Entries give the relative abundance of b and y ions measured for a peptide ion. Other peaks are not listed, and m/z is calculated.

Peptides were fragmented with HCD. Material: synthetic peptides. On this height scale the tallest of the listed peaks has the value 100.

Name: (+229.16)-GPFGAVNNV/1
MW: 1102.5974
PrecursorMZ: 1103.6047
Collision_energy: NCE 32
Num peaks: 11
232.129 1 y2
287.192 28 b1
346.172 2 y3
384.244 7 b2
531.313 36 b3
588.334 49 b4
659.371 100 b5
758.440 56 b6
817.420 11 y8
872.483 35 b7
986.526 26 b8

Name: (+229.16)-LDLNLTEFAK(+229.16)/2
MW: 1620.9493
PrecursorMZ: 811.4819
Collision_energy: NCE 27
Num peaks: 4
343.254 50 b1
376.276 50 y1
458.281 100 b2
1164.683 50 y8

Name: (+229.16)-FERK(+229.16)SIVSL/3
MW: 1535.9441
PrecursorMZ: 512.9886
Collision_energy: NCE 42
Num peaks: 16
132.102 70 y1
219.134 100 y2
318.202 7 y3
331.695 27 b3 2+
377.239 53 b1
431.286 63 y4
506.281 67 b2
510.324 27 b4 2+
516.342 17 y7 2+
518.318 50 y5
553.840 23 b5 2+
580.864 23 y8 2+
610.382 37 b6 2+
659.916 7 b7 2+
662.382 23 b3
875.576 10 y6

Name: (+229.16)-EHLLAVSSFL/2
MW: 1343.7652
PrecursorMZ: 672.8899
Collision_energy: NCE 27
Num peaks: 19
132.102 1 y1
279.170 37 y2
359.213 1 b1
366.202 7 y3
397.242 100 b5 2+
446.776 82 b6 2+
453.234 14 y4
490.292 45 b7 2+
496.272 6 b2
533.808 25 b8 2+
552.303 6 y5
607.343 8 b9 2+
609.356 11 b3
623.340 4 y6
722.440 24 b4
793.477 28 b5
892.545 39 b6
979.577 10 b7
1066.609 7 b8

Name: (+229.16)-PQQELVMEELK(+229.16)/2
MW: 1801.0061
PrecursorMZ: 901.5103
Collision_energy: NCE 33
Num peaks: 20
327.223 2 b1
376.276 100 y1
455.282 23 b2
489.360 38 y2
583.340 21 b3
618.402 24 y3
712.383 38 b4
747.445 20 y4
825.467 40 b5
878.485 46 y5
924.535 47 b6
977.554 19 y6
1055.576 20 b7
1090.638 16 y7
1184.618 16 b8
1219.681 8 y8
1313.661 20 b9
1347.739 6 y9
1426.745 11 b10
1475.798 2 y10

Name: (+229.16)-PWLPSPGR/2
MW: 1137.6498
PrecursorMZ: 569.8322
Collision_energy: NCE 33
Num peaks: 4
175.119 33 y1
513.278 100 y5
626.386 100 b3
810.471 50 b5

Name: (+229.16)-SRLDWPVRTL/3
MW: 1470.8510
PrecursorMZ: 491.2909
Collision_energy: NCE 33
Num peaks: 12
132.102 1 y1
233.150 2 y2
237.155 3 b2 2+
293.190 3 y5 2+
293.697 1 b3 2+
351.211 100 b4 2+
444.250 6 b5 2+
488.319 2 y4
492.777 2 b6 2+
542.311 4 b7 2+
585.372 14 y5
771.451 26 y6

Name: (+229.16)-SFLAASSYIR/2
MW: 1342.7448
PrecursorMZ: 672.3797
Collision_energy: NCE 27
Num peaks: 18
175.119 100 y1
288.203 8 y2
317.202 48 b1
451.266 6 y3
464.271 39 b2
538.298 6 y4
577.355 45 b3
625.330 14 y5
648.392 43 b4
696.367 29 y6
719.429 34 b5
767.405 53 y7
806.461 23 b6
880.489 41 y8
893.493 39 b7
1027.557 52 y9
1056.556 47 b8
1169.640 46 b9

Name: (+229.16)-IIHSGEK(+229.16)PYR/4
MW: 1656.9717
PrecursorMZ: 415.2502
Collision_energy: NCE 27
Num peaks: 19
175.119 5 y1
297.202 23 b3 2+
340.718 6 b4 2+
343.254 19 b1
369.229 1 b5 2+
396.750 10 y4 2+
401.554 8 y8 3+
408.589 7 b7 3+
433.750 2 b6 2+
435.235 5 y3
439.249 1 y9 3+
440.940 1 b8 3+
456.338 59 b2
461.271 5 y5 2+
489.782 31 y6 2+
495.294 5 b9 3+
533.298 100 y7 2+
593.397 2 b3
601.828 6 y8 2+

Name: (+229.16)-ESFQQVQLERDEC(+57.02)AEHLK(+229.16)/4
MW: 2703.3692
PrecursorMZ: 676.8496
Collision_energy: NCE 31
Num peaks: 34
313.713 50 y3 2+
359.213 9 b1
376.276 62 y1
378.234 3 y4 2+
413.753 4 y5 2+
446.245 5 b2
462.905 5 y9 3+
489.360 64 y2
493.768 9 y6 2+
558.289 9 y7 2+
586.300 4 y12 3+
593.313 13 b3
615.803 4 y8 2+
626.419 23 y3
662.009 9 y14 3+
721.372 17 b4
737.896 4 b10 2+
739.346 45 b16 3+
755.461 6 y4
758.375 7 y10 2+
777.041 8 b17 3+
782.729 5 y17 3+
795.410 18 b11 2+
814.917 11 y11 2+
849.430 29 b5
859.931 16 b12 2+
878.946 24 y12 2+
928.480 11 y13 2+
939.946 15 b13 2+
948.499 8 b6
975.465 27 b14 2+
992.510 5 y14 2+
1039.986 100 b15 2+
1108.516 4 b16 2+